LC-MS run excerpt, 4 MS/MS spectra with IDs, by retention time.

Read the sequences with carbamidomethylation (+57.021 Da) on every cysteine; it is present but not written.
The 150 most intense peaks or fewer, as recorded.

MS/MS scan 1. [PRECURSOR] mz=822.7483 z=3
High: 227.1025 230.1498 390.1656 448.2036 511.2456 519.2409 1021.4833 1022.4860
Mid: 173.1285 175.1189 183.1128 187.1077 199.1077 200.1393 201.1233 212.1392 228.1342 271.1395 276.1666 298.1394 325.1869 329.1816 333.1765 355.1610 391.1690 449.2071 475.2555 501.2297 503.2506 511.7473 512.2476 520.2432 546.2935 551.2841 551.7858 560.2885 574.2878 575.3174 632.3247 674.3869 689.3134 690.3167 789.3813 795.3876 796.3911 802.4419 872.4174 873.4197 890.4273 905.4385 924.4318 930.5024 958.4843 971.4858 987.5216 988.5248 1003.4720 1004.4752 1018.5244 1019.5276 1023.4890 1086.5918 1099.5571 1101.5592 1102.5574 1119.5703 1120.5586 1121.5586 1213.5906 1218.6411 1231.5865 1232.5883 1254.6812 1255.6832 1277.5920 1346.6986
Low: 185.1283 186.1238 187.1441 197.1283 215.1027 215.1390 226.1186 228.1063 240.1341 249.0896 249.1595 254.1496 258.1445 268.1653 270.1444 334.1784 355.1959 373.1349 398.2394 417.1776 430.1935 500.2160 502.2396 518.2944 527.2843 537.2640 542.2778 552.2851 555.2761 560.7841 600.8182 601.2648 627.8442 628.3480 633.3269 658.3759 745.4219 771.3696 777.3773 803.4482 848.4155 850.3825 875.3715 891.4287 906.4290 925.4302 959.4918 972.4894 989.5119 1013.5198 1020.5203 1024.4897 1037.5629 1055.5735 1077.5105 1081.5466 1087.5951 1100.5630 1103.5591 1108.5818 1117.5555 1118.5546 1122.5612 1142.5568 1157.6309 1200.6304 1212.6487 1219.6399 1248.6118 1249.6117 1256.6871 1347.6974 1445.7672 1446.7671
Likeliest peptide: TKPATM(ox)TTGLTVQVPEYIAN(deam)GEK (confidence 90%)
Marked peaks: int. TV-CO = 173.1285; int. TV-H2O = 183.1128; int. IA = 185.1283; int. LT-CO = 187.1441; int. VP = 197.1283; int. PE-CO = 199.1077; int. VQ-CO = 200.1393; int. TV = 201.1233; b2-H2O = 212.1392; int. LT = 215.1390; int. PE = 227.1025; int. PE M+1 = 228.1063; int. VQ = 228.1342; b2 = 230.1498; int. TM(ox) = 249.0896; y2-H2O = 258.1445; int. PAT = 270.1444; int. QVP = 325.1869; int. TVQ = 329.1816; y3 = 333.1765; y3 M+1 = 334.1784; int. AN(deam)GE = 373.1349; int. PEY = 390.1656; int. PEY M+1 = 391.1690; b4 = 398.2394; int. PATM(ox) = 417.1776; y4-H2O = 430.1935; y4 = 448.2036; y4 M+1 = 449.2071; y5-H2O = 501.2297; y9-H2O++ = 502.2396; int. PEYI = 503.2506; y9++ = 511.2456; y9++ M+1 = 511.7473; y9++ M+2 = 512.2476; y5 = 519.2409; y5 M+1 = 520.2432; b11-H2O++ = 551.2841; b11-H2O++ M+1 = 551.7858; b11-H2O++ M+2 = 552.2851; b11++ = 560.2885; int. PEYIA = 574.2878; b12-H2O++ = 600.8182; y6 = 632.3247; y6 M+1 = 633.3269; int. PEYIAN(deam) = 689.3134; int. PEYIAN(deam) M+1 = 690.3167; y7-H2O = 777.3773; y7 = 795.3876; y7 M+1 = 796.3911; b8 = 848.4155; b9 = 905.4385; y8 = 924.4318; y8 M+1 = 925.4302; y9-H2O = 1003.4720; y9-H2O M+1 = 1004.4752; b10 = 1018.5244; b10 M+1 = 1019.5276; y9 = 1021.4833; y9 M+1 = 1022.4860; y9 M+2 = 1023.4890; y9 M+3 = 1024.4897; b11-CH4SO = 1055.5735; b11-H2O = 1101.5592; b11-H2O M+1 = 1102.5574; b11-H2O M+2 = 1103.5591; b11 = 1119.5703; y10 = 1120.5586; y10 M+1 = 1121.5586; y10 M+2 = 1122.5612; b12-H2O = 1200.6304; b12 = 1218.6411; b12 M+1 = 1219.6399; y11-NH3 = 1231.5865; y11-NH3 M+1 = 1232.5883; y11 = 1248.6118; y11 M+1 = 1249.6117; b13 = 1346.6986; b13 M+1 = 1347.6974; b14 = 1445.7672; b14 M+1 = 1446.7671

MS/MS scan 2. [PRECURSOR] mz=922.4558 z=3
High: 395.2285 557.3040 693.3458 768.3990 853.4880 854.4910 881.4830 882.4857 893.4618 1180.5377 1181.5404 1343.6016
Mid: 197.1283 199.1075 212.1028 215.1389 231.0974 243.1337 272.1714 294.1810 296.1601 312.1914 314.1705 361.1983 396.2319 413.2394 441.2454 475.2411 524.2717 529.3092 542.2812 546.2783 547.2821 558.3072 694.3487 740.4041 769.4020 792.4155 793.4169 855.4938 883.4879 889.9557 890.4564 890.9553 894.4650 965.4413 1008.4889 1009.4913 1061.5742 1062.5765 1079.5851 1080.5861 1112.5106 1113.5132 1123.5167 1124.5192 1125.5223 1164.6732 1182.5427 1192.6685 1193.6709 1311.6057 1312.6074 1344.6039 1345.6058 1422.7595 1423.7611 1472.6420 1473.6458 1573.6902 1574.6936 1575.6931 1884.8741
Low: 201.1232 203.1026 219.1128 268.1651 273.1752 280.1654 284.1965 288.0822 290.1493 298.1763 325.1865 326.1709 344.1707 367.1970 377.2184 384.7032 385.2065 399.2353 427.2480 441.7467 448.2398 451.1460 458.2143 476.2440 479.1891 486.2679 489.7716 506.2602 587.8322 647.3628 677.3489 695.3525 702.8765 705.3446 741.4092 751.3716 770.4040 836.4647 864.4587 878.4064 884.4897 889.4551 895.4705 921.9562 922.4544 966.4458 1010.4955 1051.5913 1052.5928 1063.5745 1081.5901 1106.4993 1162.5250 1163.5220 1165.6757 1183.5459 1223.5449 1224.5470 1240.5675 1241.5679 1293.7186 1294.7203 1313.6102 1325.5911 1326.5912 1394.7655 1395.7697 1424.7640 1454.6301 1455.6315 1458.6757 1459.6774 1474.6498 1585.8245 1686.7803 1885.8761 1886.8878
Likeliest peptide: RLESAPNIPTLTEYGN(deam)DTVFANWR (confidence 99%)
Marked peaks: int. TL-H2O = 197.1283; int. PT = 199.1075; int. TV = 201.1232; int. TE-CO = 203.1026; int. PN = 212.1028; int. TL = 215.1389; int. FA = 219.1128; int. TE = 231.0974; int. LE = 243.1337; int. GN(deam)D = 288.0822; int. IPT-H2O = 294.1810; int. IPT = 312.1914; int. PNI = 325.1865; y2-NH3 = 344.1707; y2 = 361.1983; b7++ = 384.7032; b3 = 399.2353; int. PTLT = 413.2394; b8++ = 441.2454; b8++ M+1 = 441.7467; int. YGN(deam)D = 451.1460; y3-NH3 = 458.2143; y3 = 475.2411; y3 M+1 = 476.2440; b4 = 486.2679; b9++ = 489.7716; a5 = 529.3092; int. PTLTE = 542.2812; y4 = 546.2783; y4 M+1 = 547.2821; b5 = 557.3040; b5 M+1 = 558.3072; b11-H2O++ = 587.8322; b12++ = 647.3628; y5 = 693.3458; y5 M+1 = 694.3487; y5 M+2 = 695.3525; b13-H2O++ = 702.8765; int. PTLTEY = 705.3446; a7 = 740.4041; a7 M+1 = 741.4092; b7-NH3 = 751.3716; b7 = 768.3990; b7 M+1 = 769.4020; b7 M+2 = 770.4040; y6 = 792.4155; y6 M+1 = 793.4169; a8 = 853.4880; a8 M+1 = 854.4910; a8 M+2 = 855.4938; b8-NH3 = 864.4587; b8 = 881.4830; b8 M+1 = 882.4857; b8 M+2 = 883.4879; b8 M+3 = 884.4897; y7 = 893.4618; y7 M+1 = 894.4650; y7 M+2 = 895.4705; prec+++ = 922.4544; y8 = 1008.4889; y8 M+1 = 1009.4913; y8 M+2 = 1010.4955; a10 = 1051.5913; a10 M+1 = 1052.5928; b10-H2O = 1061.5742; b10-H2O M+1 = 1062.5765; b10-H2O M+2 = 1063.5745; b10 = 1079.5851; b10 M+1 = 1080.5861; b10 M+2 = 1081.5901; y9-NH3 = 1106.4993; y9 = 1123.5167; y9 M+1 = 1124.5192; y9 M+2 = 1125.5223; y10-H2O = 1162.5250; y10-NH3 = 1163.5220; a11 = 1164.6732; a11 M+1 = 1165.6757; y10 = 1180.5377; y10 M+1 = 1181.5404; y10 M+2 = 1182.5427; y10 M+3 = 1183.5459; b11 = 1192.6685; b11 M+1 = 1193.6709; b12 = 1293.7186; b12 M+1 = 1294.7203; y11-H2O = 1325.5911; y11-H2O M+1 = 1326.5912; y11 = 1343.6016; y11 M+1 = 1344.6039; y11 M+2 = 1345.6058; a13 = 1394.7655; a13 M+1 = 1395.7697; b13 = 1422.7595; b13 M+1 = 1423.7611; b13 M+2 = 1424.7640; y12-H2O = 1454.6301; y12-H2O M+1 = 1455.6315; y12 = 1472.6420; y12 M+1 = 1473.6458; y12 M+2 = 1474.6498; y13 = 1573.6902; y13 M+1 = 1574.6936; y13 M+2 = 1575.6931; b14 = 1585.8245; y14 = 1686.7803; y16 = 1884.8741; y16 M+1 = 1885.8761; y16 M+2 = 1886.8878

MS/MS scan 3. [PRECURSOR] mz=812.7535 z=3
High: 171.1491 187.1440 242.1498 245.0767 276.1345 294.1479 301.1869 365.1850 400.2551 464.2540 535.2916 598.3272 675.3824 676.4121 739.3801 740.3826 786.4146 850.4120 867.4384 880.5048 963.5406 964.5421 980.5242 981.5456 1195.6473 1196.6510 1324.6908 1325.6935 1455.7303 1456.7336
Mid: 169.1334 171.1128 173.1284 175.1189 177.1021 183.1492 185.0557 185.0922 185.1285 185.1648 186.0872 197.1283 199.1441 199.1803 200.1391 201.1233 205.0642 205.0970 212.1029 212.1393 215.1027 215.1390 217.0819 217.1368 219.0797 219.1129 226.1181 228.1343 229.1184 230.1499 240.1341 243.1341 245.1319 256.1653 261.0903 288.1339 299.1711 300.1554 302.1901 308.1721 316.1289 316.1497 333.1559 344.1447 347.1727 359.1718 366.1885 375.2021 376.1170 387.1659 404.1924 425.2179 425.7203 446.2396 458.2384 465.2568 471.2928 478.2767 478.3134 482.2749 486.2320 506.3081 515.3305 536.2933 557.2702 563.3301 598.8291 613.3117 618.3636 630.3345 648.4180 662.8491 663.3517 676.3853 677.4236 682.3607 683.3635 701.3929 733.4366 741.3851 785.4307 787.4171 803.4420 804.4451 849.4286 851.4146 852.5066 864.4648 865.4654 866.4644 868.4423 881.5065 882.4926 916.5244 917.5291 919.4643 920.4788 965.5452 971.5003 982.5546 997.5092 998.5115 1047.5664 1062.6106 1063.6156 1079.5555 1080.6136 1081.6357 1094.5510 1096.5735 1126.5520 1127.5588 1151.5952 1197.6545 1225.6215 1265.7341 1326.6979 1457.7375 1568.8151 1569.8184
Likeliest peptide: VVGLHGIGFTVDEMIQGFAVAM(ox)K isolated at M+1 (confidence 99%)
Marked peaks: int. GL = 171.1128; a2 = 171.1491; int. TV-CO = 173.1284; int. GF-CO = 177.1021; int. QG = 186.0872; b2 = 199.1441; int. TV = 201.1233; int. GF = 205.0970; int. VD = 215.1027; int. DE-CO = 217.0819; int. MI-CO = 217.1368; int. AM(ox) = 219.0797; int. FA = 219.1129; int. GIG = 228.1343; y2-CH4SO = 230.1499; int. IQ = 242.1498; int. DE = 245.0767; int. MI = 245.1319; b3 = 256.1653; int. EM = 261.0903; int. GFA = 276.1345; y2 = 294.1479; int. IQG = 299.1711; y3-CH4SO = 301.1869; y3-CH4SO M+1 = 302.1901; int. GLH = 308.1721; int. TVD = 316.1497; int. QGF = 333.1559; int. VDE = 344.1447; y3-H2O = 347.1727; y3 = 365.1850; y3 M+1 = 366.1885; int. GIGF = 375.2021; int. DEM = 376.1170; y4-CH4SO = 400.2551; int. QGFA = 404.1924; y4-H2O = 446.2396; y4 = 464.2540; y4 M+1 = 465.2568; y5-CH4SO = 471.2928; a5 = 478.3134; b10-H2O++ = 482.2749; b5 = 506.3081; y5 = 535.2916; y5 M+1 = 536.2933; b6 = 563.3301; b12++ = 598.3272; b12++ M+1 = 598.8291; y6-CH4SO = 618.3636; a7 = 648.4180; b13++ = 662.8491; b13++ M+1 = 663.3517; y7-CH4SO = 675.3824; y7-CH4SO M+1 = 676.3853; b7 = 676.4121; y6 = 682.3607; y6 M+1 = 683.3635; b8 = 733.4366; y7 = 739.3801; y7 M+1 = 740.3826; y7 M+2 = 741.3851; y8-CH4SO = 803.4420; y8-CH4SO M+1 = 804.4451; y8-NH3 = 850.4120; y8-NH3 M+1 = 851.4146; a9 = 852.5066; y8 = 867.4384; y8 M+1 = 868.4423; b9 = 880.5048; b9 M+1 = 881.5065; y9-CH4SO = 916.5244; y9-CH4SO M+1 = 917.5291; b10-H2O = 963.5406; b10-H2O M+1 = 964.5421; b10-H2O M+2 = 965.5452; y9 = 980.5242; b10 = 981.5456; b10 M+1 = 982.5546; y10-CH4SO = 1047.5664; b11-H2O = 1062.6106; b11-H2O M+1 = 1063.6156; b11 = 1080.6136; b12 = 1195.6473; b12 M+1 = 1196.6510; b12 M+2 = 1197.6545; b13 = 1324.6908; b13 M+1 = 1325.6935; b13 M+2 = 1326.6979; b14 = 1455.7303; b14 M+1 = 1456.7336; b14 M+2 = 1457.7375; b15 = 1568.8151; b15 M+1 = 1569.8184

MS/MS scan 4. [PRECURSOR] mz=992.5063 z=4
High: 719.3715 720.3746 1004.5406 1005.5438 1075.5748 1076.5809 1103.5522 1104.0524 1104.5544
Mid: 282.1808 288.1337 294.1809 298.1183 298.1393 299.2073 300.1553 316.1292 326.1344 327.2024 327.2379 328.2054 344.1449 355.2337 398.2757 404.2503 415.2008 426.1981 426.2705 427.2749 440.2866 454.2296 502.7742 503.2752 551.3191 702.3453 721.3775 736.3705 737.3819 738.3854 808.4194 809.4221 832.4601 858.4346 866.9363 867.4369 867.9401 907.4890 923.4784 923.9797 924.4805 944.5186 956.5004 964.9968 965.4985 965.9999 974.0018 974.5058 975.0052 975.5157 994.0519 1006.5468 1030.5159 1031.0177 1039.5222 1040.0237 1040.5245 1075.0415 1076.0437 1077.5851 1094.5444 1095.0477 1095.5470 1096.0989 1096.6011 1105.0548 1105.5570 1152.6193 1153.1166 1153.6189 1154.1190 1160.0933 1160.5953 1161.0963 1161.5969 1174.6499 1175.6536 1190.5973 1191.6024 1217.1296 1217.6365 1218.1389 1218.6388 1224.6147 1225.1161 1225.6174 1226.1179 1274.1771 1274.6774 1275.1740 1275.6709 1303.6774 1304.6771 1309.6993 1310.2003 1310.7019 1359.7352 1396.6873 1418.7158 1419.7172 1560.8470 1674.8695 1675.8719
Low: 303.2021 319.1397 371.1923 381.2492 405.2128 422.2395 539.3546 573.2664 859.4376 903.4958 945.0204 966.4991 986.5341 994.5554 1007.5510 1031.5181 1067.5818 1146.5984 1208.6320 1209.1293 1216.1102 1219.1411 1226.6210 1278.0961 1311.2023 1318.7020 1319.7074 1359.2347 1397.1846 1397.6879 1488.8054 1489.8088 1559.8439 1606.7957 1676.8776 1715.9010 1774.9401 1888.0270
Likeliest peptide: EWVKPAINSEELAHQITMAGLEVDEVAPVAGEFTGVK isolated at M+2 (confidence 99%)
Marked peaks: int. PAI = 282.1808; a2 = 288.1337; b2-H2O = 298.1183; int. GLE = 300.1553; y3 = 303.2021; b2 = 316.1292; int. EVD-H2O = 326.1344; int. EVD = 344.1449; int. AGLE = 371.1923; y4 = 404.2503; int. FTGV = 405.2128; b3 = 415.2008; int. PVAGE = 454.2296; y10++ = 502.7742; y10++ M+1 = 503.2752; y5 = 551.3191; y7-H2O = 719.3715; y7-H2O M+1 = 720.3746; y7-H2O M+2 = 721.3775; y7 = 737.3819; y7 M+1 = 738.3854; y8 = 808.4194; y8 M+1 = 809.4221; b15++ = 866.9363; b15++ M+1 = 867.4369; b15++ M+2 = 867.9401; y9 = 907.4890; b16++ = 923.4784; b16++ M+1 = 923.9797; b16++ M+2 = 924.4805; b17-H2O++ = 964.9968; b17-H2O++ M+1 = 965.4985; b17-H2O++ M+2 = 965.9999; b17-H2O++ M+3 = 966.4991; b17++ = 974.0018; b17++ M+1 = 974.5058; b17++ M+2 = 975.0052; b17++ M+3 = 975.5157; y10-H2O = 986.5341; y10 = 1004.5406; y10 M+1 = 1005.5438; y10 M+2 = 1006.5468; y10 M+3 = 1007.5510; b18-H2O++ = 1030.5159; b18-H2O++ M+1 = 1031.0177; b18-H2O++ M+2 = 1031.5181; b18++ = 1039.5222; b18++ M+1 = 1040.0237; b18++ M+2 = 1040.5245; b19++ = 1075.0415; y11 = 1075.5748; y11 M+1 = 1076.5809; y11 M+2 = 1077.5851; b20-H2O++ = 1094.5444; b20-H2O++ M+1 = 1095.0477; b20-H2O++ M+2 = 1095.5470; b20++ = 1103.5522; b20++ M+1 = 1104.0524; b20++ M+2 = 1104.5544; b20++ M+3 = 1105.0548; b21++ = 1160.0933; b21++ M+1 = 1160.5953; b21++ M+2 = 1161.0963; b21++ M+3 = 1161.5969; y12 = 1174.6499; y12 M+1 = 1175.6536; b22++ = 1224.6147; b22++ M+1 = 1225.1161; b22++ M+2 = 1225.6174; b22++ M+3 = 1226.1179; y13 = 1303.6774; y13 M+1 = 1304.6771; y14 = 1418.7158; y14 M+1 = 1419.7172

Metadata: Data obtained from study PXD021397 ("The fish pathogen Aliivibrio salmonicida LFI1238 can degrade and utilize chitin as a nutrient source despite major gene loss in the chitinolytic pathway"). Derived from Aliivibrio salmonicida LFI1238. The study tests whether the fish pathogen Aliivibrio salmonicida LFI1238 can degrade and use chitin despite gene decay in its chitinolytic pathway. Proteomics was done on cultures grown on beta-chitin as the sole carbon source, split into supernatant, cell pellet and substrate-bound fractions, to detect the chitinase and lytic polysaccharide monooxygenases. Conditions of this sample: strain: LFI1238; medium: minimal medium with 1% beta-chitin as sole carbon source; time: mid-exponential phase. Enzyme used for proteolysis: trypsin. The fragmentation method was HCD, and the measurements were made on Q Exactive.